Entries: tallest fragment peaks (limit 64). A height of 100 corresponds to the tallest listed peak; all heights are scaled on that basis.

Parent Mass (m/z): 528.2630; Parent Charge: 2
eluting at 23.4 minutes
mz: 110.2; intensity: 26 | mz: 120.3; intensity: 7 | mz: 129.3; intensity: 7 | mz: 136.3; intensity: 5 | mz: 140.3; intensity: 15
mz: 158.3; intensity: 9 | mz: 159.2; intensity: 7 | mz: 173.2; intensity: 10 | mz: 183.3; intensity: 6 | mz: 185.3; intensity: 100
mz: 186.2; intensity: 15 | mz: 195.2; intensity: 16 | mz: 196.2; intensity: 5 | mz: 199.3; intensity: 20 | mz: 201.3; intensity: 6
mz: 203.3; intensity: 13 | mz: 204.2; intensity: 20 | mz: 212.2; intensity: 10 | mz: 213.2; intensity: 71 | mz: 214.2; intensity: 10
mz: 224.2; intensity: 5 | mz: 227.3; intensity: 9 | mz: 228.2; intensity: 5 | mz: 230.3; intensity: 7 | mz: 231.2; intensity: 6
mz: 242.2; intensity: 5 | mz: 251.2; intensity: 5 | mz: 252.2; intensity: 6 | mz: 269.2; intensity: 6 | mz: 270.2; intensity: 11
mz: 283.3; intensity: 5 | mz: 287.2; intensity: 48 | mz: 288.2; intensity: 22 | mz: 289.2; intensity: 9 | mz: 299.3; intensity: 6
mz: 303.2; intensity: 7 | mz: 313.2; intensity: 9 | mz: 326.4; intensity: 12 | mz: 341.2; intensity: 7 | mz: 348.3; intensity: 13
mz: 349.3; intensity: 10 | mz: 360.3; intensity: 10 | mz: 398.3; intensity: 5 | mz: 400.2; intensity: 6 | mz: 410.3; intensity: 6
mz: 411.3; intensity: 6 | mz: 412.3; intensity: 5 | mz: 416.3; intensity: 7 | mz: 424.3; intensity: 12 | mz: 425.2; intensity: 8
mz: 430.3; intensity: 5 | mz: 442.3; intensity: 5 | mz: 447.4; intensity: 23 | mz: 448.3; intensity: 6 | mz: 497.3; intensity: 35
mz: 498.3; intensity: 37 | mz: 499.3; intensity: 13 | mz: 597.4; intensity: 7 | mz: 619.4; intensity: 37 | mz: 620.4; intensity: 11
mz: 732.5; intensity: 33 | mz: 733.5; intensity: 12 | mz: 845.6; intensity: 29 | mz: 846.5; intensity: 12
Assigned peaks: y_2 +HM = 287.2, y_3 +L = 400.2, y_4 +P = 497.3, y_2-H2O = 269.2, b_2-H2O = 213.2, b_3-H2O = 270.2, b_4-H2O = 341.2, b_5-H2O = 442.3, a_2 = 203.3, Imm-H = 110.2
Best candidate: ETGATVPLHM
Certainty: 0.99
Chemical formula: C45H74N12O15S
Calculated monoisotopic mass: 1054.5117 Da
Mass error: -0.3 ppm
Explained intensity: 25%
Bonds covered: 3 of 9
Protein: Hexamerin 70b (Hex70b, Q6J4Q1)
Residues: 310-319
Neutral mass: 1054.511 Da
Termini: one end was not made by the enzyme

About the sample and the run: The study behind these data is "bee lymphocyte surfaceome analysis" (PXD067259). The biological source of the sample is Apis mellifera. Sample details: material: hemocytes; extract: cell-surface tryptic shaving peptides. The peptides result from digestion with trypsin. Run on Orbitrap Exploris 240, fragmented with HCD. Fragments were measured at unit resolution, so match them within 0.5 m/z.